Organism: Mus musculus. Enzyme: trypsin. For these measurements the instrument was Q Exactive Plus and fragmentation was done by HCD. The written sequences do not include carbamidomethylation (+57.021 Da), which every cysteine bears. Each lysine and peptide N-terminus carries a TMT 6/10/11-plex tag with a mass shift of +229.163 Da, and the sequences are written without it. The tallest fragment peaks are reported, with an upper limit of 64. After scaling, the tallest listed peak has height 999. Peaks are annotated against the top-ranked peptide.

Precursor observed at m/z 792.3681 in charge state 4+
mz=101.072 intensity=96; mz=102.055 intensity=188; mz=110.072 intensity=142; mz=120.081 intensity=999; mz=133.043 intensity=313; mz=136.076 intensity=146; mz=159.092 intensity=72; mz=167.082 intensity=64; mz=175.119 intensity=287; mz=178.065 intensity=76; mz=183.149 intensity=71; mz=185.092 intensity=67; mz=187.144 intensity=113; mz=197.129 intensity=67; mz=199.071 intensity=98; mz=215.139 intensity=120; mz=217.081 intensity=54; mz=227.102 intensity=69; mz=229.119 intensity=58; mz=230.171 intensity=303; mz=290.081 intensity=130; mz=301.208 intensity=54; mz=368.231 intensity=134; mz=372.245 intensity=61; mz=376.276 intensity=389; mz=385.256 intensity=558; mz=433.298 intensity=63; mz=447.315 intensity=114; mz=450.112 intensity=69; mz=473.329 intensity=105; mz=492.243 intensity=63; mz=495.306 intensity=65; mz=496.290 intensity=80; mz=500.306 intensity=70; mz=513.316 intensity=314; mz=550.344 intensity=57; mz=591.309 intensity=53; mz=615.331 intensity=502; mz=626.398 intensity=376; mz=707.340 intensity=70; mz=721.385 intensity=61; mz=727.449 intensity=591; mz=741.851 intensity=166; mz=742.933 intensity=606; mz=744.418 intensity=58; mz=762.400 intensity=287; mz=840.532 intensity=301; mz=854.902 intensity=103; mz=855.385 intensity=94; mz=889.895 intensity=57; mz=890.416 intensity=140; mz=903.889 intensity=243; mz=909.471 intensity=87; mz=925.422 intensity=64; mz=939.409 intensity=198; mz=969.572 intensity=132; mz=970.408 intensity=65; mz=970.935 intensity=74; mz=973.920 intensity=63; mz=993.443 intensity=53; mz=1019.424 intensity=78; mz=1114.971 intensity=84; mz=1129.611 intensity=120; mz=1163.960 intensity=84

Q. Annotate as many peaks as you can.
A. 175.119 (y1 +R) | 385.256 (y3 +PL) | 513.316 (y4 +Q) | 626.398 (y5 +L) | 727.449 (y6 +T) | 840.532 (y7 +L) | 969.572 (y8 +E) | 1129.611 (y9 +C) | 301.208 (b1 +A) | 372.245 (b2 +A) | 500.306 (b3 +Q) | 615.331 (b4 +D) | 762.400 (b5 +F) | 909.471 (b6 +F) | 707.340 (b10++) | 903.889 (b13++ +S[+79.9663]PE) | 939.409 (b14++ +A) | 1019.424 (b15++ +C) | 1163.960 (b17++ +CE) | 368.231 (y3-NH3) | 495.306 (y4-H2O) | 496.290 (y4-NH3) | 741.851 (b11-H3PO4++) | 854.902 (b13-H3PO4++) | 890.416 (b14-H3PO4++) | 1114.971 (b17-H3PO4++) | 187.144 (int LT-CO) | 197.129 (int LT-H2O) | 215.139 (int LT) | 227.102 (int PE) | 290.081 (int CE) | 450.112 (int CCE) | 101.072 (imm. Q) | 102.055 (imm. E) | 120.081 (imm. F) | 133.043 (imm. C(cam)) | 230.171 (cleaved tag)

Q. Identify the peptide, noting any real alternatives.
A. AAQDFFSTCRS[+79.9663]PEACCELTLQPLR (highly likely); alternatively AAQDFFS[+79.9663]TCRSPEACCELTLQPLR (less likely)

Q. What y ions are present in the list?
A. y1, y3, y4, y5, y6, y7, y8 and y9.

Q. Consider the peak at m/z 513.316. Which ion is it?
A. The peak at m/z 513.316 belongs to y4, i.e. the last 4 residues (QPLR), charge 1+.

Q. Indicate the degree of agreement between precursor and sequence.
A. A theoretical m/z of 792.3644 puts the error at +4.6 ppm.